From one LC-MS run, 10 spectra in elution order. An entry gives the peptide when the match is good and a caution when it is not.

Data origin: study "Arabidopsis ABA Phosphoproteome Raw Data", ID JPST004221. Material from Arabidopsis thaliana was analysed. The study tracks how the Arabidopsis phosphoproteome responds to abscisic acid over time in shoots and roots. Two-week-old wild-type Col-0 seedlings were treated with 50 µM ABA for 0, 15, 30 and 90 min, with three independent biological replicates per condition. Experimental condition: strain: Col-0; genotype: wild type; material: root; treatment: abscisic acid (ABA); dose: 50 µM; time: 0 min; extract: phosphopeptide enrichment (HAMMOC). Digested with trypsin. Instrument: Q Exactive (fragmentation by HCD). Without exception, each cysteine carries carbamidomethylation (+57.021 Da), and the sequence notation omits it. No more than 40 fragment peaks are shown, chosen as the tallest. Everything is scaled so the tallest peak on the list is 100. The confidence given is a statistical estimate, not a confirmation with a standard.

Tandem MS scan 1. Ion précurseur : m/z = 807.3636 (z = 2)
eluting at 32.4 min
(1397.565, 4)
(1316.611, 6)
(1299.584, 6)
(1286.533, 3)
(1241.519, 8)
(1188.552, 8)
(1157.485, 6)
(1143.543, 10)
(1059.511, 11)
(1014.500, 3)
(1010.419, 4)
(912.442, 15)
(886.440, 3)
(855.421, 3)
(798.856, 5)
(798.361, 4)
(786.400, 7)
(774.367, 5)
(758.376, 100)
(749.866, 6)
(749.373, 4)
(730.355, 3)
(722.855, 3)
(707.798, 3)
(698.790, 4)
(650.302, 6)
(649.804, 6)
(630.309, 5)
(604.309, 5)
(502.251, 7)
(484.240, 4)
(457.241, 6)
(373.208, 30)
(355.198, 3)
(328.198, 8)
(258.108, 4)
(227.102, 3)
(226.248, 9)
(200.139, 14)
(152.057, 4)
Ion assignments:
  373.21 y3 +PEK
  502.25 y4 +E
  630.31 y5 +Q
  786.40 y7 +GV
  1010.42 y9 +GS[Phospho]
  1157.49 y10 +F
  1286.53 y11 +E
  707.80 y12^2 +Q
  200.14 b2 +AK
  328.20 b3 +Q
  457.24 b4 +E
  604.31 b5 +F
  1241.52 b11
  355.20 y3-H2O
  484.24 y4-H2O
  855.42 y8-H3PO4
  912.44 y9-H3PO4
  1059.51 y10-H3PO4
  1188.55 y11-H3PO4
  1316.61 y12-H3PO4
  1397.57 y12-NH3
  698.79 y12-H2O^2
  722.86 y13-H3PO4^2
  730.36 b7-H3PO4
  886.44 b9-H3PO4
  1014.50 b10-H3PO4
  1143.54 b11-H3PO4
  758.38 precursor-H3PO4^2
  798.36 precursor-H2O^2
  798.86 precursor-NH3^2
  227.10 int. EP
  258.11 int. QE
First choice: AKQEFGS[Phospho]GVQEPEK
Posterior probability: 0.99
Monoisotopic mass: 1612.7134 Da; Precursor error: -0.5 ppm; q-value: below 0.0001; Stretches of unproven order: A1-K2, G6-S7, G8-V9, P12-K14

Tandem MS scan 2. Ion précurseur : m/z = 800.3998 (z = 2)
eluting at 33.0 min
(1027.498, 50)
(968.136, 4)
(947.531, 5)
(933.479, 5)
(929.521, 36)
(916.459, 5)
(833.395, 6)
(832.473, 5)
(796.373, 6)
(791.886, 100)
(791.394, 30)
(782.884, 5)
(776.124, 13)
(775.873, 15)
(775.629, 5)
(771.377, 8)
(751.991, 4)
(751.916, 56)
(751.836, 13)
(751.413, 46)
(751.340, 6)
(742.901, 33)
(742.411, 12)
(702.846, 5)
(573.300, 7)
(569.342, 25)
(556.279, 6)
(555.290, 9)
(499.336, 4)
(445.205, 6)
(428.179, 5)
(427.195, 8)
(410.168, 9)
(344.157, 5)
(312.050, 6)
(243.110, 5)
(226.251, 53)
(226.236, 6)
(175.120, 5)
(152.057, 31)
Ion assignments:
  175.12 y1 +R
  569.34 y5
  833.40 y7 +PS[Phospho]
  1027.50 y9 +PP
  243.11 b2 +QN
  344.16 b3 +T
  445.21 b4 +T
  573.30 b5 +K
  832.47 y8-H3PO4
  929.52 y9-H3PO4
  427.20 b4-H2O
  428.18 b4-NH3
  555.29 b5-H2O
  556.28 b5-NH3
  933.48 b9-H3PO4
  751.41 precursor-H3PO4^2
  791.39 precursor-H2O^2
  791.89 precursor-NH3^2
  751.92 precursor-H3PO4^2 M+1
First choice: QNTTKPPPS[Phospho]PSPLR
Posterior probability: 0.98
Monoisotopic mass: 1598.7818 Da; Precursor error: +2.0 ppm; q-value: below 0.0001; Source protein: UDP-glucuronic acid decarboxylase 3 (UXS3, Q9FIE8); Protein positions: 8-21; Stretches of unproven order: Q1-N2, P8-S9, P10-L13

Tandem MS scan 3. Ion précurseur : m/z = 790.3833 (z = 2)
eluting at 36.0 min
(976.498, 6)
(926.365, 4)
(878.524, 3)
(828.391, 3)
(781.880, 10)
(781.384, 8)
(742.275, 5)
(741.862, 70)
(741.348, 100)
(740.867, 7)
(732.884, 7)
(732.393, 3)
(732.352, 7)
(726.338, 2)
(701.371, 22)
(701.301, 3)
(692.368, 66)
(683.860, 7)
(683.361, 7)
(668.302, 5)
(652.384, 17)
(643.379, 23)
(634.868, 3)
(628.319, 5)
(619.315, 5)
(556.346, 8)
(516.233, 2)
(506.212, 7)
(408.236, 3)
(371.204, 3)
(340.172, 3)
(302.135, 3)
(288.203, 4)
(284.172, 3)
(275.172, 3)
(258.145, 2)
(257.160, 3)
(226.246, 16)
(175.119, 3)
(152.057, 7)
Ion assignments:
  284.17 y2 +HK
  371.20 y3 +S
  340.17 b3-H2O
  781.38 precursor-H2O^2
  781.88 precursor-NH3^2
First choice: RNSLGSSNS[Phospho]LLSHK
Posterior probability: 0.20
Lower-ranked matches: RNS[Phospho]LGSSNSLLSHK - 0.15; RNSLGSS[Phospho]NSLLSHK - 0.10; RNSLGS[Phospho]SNSLLSHK - 0.10
These differ only in where the modification sits.

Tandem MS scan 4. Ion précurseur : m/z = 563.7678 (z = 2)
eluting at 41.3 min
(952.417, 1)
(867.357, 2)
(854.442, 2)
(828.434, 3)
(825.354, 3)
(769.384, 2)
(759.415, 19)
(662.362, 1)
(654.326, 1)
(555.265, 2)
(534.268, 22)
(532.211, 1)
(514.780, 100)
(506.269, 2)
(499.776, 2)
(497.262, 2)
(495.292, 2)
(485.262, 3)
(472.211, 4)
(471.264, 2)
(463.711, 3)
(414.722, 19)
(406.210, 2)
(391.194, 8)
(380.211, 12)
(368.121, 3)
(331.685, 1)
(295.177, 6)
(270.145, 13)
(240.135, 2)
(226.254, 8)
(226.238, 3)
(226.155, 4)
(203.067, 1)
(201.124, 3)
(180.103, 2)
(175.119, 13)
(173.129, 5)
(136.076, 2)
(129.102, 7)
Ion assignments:
  175.12 y1 +R
  534.27 y4 +PFD
  662.36 y5 +K
  331.69 y5^2
  759.42 y6 +P
  380.21 y6^2
  463.71 y7^2 +S[Phospho]
  201.12 b2 +SL
  368.12 b3 +S[Phospho]
  952.42 b8
  828.43 y7-H3PO4
  414.72 y7-H3PO4^2
  471.26 y8-H3PO4^2
  270.15 b3-H3PO4
  495.29 b5-H3PO4
  854.44 b8-H3PO4
  173.13 a2
  514.78 precursor-H3PO4^2
  226.16 int. PK
First choice: SLS[Phospho]PKPFDR
Posterior probability: 0.99
Monoisotopic mass: 1125.5220 Da; Precursor error: -0.8 ppm; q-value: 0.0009; Stretches of unproven order: S1-L2, P6-D8

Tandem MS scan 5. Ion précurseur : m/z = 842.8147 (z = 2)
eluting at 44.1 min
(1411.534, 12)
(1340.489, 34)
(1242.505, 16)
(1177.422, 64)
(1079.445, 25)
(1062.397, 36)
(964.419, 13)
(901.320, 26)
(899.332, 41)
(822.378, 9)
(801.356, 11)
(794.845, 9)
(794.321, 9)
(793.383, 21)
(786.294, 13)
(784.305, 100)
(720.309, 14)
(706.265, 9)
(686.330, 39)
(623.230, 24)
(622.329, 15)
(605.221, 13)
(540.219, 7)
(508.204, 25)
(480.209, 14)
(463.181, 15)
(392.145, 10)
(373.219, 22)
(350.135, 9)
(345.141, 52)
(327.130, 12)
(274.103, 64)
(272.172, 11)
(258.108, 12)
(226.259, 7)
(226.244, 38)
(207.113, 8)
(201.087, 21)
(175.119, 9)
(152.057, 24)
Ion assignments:
  175.12 y1 +R
  373.22 y3 +PT
  540.22 y4 +S[Phospho]
  784.31 y6 +PM[Oxidation]
  899.33 y7 +D
  1062.40 y8 +Y
  1177.42 y9 +D
  1340.49 y10 +Y
  1411.53 y11 +A
  706.27 y11^2
  274.10 b3 +SGE
  345.14 b4 +A
  508.20 b5 +Y
  623.23 b6 +D
  786.29 b7 +Y
  901.32 b8 +D
  686.33 y6-H3PO4
  720.31 y6-CH4SO
  801.36 y7-H3PO4
  964.42 y8-H3PO4
  1079.45 y9-H3PO4
  1242.51 y10-H3PO4
  327.13 b4-H2O
  605.22 b6-H2O
  480.21 a5
  201.09 int. EA
  258.11 int. GEA
  350.14 int. AYD
First choice: SGEAYDYDPM[Oxidation]S[Phospho]PTR
Posterior probability: 0.98
Monoisotopic mass: 1683.6124 Da; Precursor error: +1.5 ppm; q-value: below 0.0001; Stretches of unproven order: S1-E3, P9-M10, P12-T13

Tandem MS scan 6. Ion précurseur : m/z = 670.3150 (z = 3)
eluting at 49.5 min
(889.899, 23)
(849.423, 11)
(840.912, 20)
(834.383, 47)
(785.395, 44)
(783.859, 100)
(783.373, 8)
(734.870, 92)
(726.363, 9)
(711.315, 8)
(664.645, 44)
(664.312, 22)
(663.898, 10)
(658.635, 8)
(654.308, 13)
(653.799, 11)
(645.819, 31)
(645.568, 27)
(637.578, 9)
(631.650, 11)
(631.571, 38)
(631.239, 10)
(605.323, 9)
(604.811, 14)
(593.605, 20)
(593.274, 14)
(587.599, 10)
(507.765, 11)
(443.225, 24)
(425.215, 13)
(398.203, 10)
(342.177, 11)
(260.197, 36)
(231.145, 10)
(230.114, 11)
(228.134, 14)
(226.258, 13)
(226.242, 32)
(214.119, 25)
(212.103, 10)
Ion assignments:
  260.20 y2 +LK
  653.80 y10^2
  783.86 y12^2 +PY
  834.38 y13^2 +T
  214.12 b3 +GGV
  342.18 b4 +Q
  443.23 b5 +T
  604.81 y10-H3PO4^2
  734.87 y12-H3PO4^2
  785.40 y13-H3PO4^2
  849.42 y14-H3PO4^2
  889.90 y14-NH3^2
  425.22 b5-H2O
  783.37 b8-NH3
  664.31 precursor-H2O^3
  664.65 precursor-NH3^3
  212.10 int. QT-H2O
  228.13 int. VQ
  230.11 int. QT
First choice: GGVQTPYPRPHS[Phospho]YNDLK
Posterior probability: 0.90
Monoisotopic mass: 2007.9204 Da; Precursor error: +1.4 ppm; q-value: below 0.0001; Stretches of unproven order: G1-V3, P6-Y7, P8-D15, L16-K17

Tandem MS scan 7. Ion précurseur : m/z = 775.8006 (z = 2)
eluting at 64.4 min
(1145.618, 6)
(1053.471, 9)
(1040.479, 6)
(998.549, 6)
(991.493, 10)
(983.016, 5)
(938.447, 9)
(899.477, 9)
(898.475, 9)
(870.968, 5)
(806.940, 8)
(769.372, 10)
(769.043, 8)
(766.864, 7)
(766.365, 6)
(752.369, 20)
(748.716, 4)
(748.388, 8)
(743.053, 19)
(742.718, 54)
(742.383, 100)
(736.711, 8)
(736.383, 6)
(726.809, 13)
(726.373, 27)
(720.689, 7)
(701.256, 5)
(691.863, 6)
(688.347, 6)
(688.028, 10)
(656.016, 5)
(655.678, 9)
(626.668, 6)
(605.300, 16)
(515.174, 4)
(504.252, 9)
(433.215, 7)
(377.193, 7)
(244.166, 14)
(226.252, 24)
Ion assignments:
  433.22 y4
  504.25 y5 +A
  605.30 y6 +T
  752.37 y7 +F
  938.45 y8 +W
  1053.47 y9 +D
  515.17 b6-H3PO4
  701.26 b7-H3PO4
  726.81 precursor-H3PO4^2
First choice: S[Phospho]GSGEDWFTASGNR
Posterior probability: 0.45
Lower-ranked matches: SGS[Phospho]GEDWFTASGNR - 0.45
These differ only in where the modification sits.

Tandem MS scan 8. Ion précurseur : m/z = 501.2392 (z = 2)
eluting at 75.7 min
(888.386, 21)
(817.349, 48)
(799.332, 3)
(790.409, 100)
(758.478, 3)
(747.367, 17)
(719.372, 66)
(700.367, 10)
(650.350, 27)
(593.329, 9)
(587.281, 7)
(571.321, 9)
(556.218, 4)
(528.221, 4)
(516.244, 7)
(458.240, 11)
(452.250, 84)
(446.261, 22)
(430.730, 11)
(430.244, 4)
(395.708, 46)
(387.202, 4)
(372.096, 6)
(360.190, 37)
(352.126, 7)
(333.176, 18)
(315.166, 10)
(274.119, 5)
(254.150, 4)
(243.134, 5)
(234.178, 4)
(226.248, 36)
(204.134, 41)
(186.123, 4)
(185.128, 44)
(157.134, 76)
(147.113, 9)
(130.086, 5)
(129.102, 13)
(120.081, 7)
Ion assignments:
  147.11 y1 +K
  204.13 y2 +G
  333.18 y3 +E
  446.26 y4 +L
  593.33 y5 +F
  650.35 y6 +G
  817.35 y7 +S[Phospho]
  888.39 y8 +A
  185.13 b2 +LA
  352.13 b3 +S[Phospho]
  556.22 b5 +GF
  129.10 y1-H2O
  130.09 y1-NH3
  186.12 y2-H2O
  315.17 y3-H2O
  719.37 y7-H3PO4
  799.33 y7-H2O
  360.19 y7-H3PO4^2
  790.41 y8-H3PO4
  395.71 y8-H3PO4^2
  254.15 b3-H3PO4
  458.24 b5-H3PO4
  571.32 b6-H3PO4
  700.37 b7-H3PO4
  157.13 a2
  528.22 a5
  452.25 precursor-H3PO4^2
  243.13 int. LE
  372.10 int. S[Phospho]GF
  120.08 immonium F
First choice: LAS[Phospho]GFLEGK
Posterior probability: 0.99
Monoisotopic mass: 1000.4631 Da; Precursor error: +0.8 ppm; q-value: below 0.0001; Stretches of unproven order: none

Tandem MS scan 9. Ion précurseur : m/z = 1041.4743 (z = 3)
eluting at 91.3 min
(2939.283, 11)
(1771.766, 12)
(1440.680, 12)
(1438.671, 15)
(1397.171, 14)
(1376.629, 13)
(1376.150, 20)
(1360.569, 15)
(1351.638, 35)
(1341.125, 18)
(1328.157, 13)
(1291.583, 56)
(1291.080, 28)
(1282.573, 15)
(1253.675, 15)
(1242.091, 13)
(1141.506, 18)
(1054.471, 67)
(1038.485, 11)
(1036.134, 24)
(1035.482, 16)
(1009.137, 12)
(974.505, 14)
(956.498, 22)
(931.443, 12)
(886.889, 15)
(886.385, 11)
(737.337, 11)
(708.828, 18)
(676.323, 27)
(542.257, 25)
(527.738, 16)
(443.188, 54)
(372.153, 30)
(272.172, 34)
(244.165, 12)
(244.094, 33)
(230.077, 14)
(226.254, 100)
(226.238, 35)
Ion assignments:
  272.17 y2 +PR
  737.34 y6
  1054.47 y9 +PGY
  527.74 y9^2
  1141.51 y10 +S
  1351.64 y12 +PL
  676.32 y12^2
  1438.67 y13 +S
  1291.08 y23^2
  244.09 b2 +DQ
  372.15 b3 +Q
  443.19 b4 +A
  542.26 b5 +V
  1360.57 b12
  1771.77 b16
  886.39 b16^2
  956.50 y9-H3PO4
  1253.68 y12-H3PO4
  1242.09 y23-H3PO4^2
  1282.57 y23-NH3^2
  886.89 b16^2 M+1
  1291.58 y23^2 M+1
First choice: DQQAVGYM[Oxidation]ANHEPLNSPLSPGYGLQS[Phospho]PR
Posterior probability: 0.90
Monoisotopic mass: 3121.3965 Da; Precursor error: +1.5 ppm; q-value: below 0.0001; Stretches of unproven order: D1-Q2, G6-E12, P13-N15, P17-L18, P20-Y22, G23-S26, P27-R28

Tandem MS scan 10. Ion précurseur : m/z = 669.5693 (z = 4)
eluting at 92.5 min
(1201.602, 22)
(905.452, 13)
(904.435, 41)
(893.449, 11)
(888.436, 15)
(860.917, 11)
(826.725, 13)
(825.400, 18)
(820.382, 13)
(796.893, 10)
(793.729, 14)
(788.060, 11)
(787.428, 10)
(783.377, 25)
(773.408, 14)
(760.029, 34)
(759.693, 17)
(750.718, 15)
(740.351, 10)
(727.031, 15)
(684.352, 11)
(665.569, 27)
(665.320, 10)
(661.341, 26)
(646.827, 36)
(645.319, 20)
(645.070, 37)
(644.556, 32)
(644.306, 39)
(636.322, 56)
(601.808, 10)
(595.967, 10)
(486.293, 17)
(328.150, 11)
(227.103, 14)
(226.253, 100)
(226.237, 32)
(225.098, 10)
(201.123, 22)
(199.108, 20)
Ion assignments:
  773.41 y7
  888.44 y8 +D
  646.83 y12^2
  893.45 y16^2
  595.97 y16^3
  661.34 y18^3 +PV
  759.69 y21^3 +GAS[Phospho]
  783.38 y22^3 +A
  644.31 y24^4 +PE
  199.11 b2 +TP
  328.15 b3 +E
  645.07 precursor-H3PO4^4
  644.56 y24^4 M+1
  645.32 precursor-H3PO4^4 M+1
  760.03 y21^3 M+1
First choice: TPEAGAS[Phospho]PVGHWIPAHVDHYGLGAR
Posterior probability: 0.90
Monoisotopic mass: 2674.2442 Da; Precursor error: +1.5 ppm; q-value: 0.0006; Stretches of unproven order: G5-S7, P8-V9, G10-I13, P14-V17, H19-R25